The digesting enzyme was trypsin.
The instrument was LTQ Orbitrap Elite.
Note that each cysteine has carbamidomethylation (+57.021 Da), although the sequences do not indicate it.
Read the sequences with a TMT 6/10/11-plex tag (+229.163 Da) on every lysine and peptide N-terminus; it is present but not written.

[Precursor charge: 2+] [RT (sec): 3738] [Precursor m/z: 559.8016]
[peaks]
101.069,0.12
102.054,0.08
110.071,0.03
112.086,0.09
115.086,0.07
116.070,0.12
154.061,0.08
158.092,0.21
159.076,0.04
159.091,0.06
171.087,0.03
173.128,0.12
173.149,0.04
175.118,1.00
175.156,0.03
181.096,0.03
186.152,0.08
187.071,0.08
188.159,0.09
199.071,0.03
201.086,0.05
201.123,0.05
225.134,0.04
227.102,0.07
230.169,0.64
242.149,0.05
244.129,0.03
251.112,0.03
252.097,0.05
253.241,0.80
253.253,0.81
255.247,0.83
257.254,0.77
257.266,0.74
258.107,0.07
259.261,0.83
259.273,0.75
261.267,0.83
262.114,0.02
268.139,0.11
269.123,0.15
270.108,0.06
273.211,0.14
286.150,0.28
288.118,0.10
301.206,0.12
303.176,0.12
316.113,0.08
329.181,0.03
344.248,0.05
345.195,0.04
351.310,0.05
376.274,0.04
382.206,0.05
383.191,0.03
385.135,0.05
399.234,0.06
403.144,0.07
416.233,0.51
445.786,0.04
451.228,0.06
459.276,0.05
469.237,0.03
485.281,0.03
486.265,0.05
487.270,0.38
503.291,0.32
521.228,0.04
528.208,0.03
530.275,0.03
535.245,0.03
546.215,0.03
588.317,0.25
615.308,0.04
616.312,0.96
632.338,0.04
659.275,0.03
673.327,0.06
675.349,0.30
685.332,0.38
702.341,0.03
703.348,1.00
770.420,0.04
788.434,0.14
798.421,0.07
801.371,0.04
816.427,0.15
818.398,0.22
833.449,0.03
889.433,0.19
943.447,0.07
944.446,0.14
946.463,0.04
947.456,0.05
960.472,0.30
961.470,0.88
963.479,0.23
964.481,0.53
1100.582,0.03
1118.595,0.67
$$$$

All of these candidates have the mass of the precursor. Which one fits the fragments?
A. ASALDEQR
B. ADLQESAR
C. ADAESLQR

C fits best.

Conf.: 0.99
Fragment matches:
m/z 101.07: immonium Q
m/z 102.05: immonium E
m/z 112.09: immonium R-NH3
m/z 158.09: y1-NH3
m/z 175.12: y1
m/z 230.17: intact tag
m/z 270.11: int. AES-H2O
m/z 273.21: a1
m/z 286.15: y2-NH3
m/z 288.12: int. AES
m/z 301.21: b1
m/z 303.18: y2
m/z 316.11: int. DAE
m/z 329.18: int. SLQ
m/z 399.23: y3-NH3
m/z 403.14: int. DAES
m/z 416.23: b2
m/z 459.28: a3
m/z 485.28: y4-H2O
m/z 486.27: y4-NH3
m/z 487.27: b3
m/z 503.29: y4
m/z 588.32: a4
m/z 615.31: y5-NH3
m/z 616.31: b4
m/z 632.34: y5
m/z 675.35: a5
m/z 685.33: b5-H2O
m/z 703.35: b5
m/z 788.43: a6
m/z 798.42: b6-H2O
m/z 801.37: y7-NH3
m/z 816.43: b6
m/z 818.40: y7
m/z 1118.60: parent